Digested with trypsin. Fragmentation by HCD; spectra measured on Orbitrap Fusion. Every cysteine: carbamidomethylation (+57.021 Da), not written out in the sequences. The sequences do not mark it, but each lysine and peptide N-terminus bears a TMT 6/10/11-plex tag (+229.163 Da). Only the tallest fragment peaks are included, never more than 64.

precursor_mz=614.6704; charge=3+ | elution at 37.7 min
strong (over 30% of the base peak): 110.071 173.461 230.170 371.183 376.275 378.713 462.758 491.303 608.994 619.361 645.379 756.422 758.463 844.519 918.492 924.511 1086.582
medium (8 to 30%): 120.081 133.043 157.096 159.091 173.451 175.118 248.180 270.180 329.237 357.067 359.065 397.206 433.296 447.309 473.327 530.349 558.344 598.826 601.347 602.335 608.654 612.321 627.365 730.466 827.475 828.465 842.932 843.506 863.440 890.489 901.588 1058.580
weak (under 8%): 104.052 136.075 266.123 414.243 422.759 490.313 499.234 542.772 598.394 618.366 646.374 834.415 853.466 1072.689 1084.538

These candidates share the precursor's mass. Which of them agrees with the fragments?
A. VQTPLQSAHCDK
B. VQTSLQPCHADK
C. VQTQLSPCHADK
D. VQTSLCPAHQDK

Candidate D: VQTSLCPAHQDK.

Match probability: 99%
Identified fragments:
619.361: y3
376.275: y1
918.492: b6
758.463: b5
378.713: y4²⁺
110.071: immonium H
756.422: y4
1086.582: b8
230.170: cleaved tag
491.303: y2
462.758: y6²⁺
924.511: y6
645.379: b4
608.994: parent-NH3³⁺
133.043: immonium C(cam)
530.349: a3
329.237: b1
558.344: b3
730.466: a5
602.335: y3-NH3
612.321: b9²⁺
1058.580: a8
627.365: b4-H2O
601.347: y3-H2O
1084.538: y7
266.123: internal-HQ
542.772: y7²⁺